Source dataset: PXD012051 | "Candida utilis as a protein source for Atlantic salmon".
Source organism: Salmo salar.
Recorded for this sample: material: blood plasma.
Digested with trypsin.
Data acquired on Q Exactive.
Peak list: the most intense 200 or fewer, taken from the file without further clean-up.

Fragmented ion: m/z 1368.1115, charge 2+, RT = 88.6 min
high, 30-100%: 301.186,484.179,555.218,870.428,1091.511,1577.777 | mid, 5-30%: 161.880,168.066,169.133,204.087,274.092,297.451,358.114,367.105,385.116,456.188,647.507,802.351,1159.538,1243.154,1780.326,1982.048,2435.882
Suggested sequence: C[Pyro-carbamidomethyl]GSPVASQC[Carbamidomethyl]IDGTLNTPEC[Carbamidomethyl]FKEPGK - 0.35
Fragment assignments: y3 = 301.186, b4-H2O = 367.105, b4 = 385.116, a5 = 456.188, b5 = 484.179, b6 = 555.218, y9 = 1091.511, y14 = 1577.777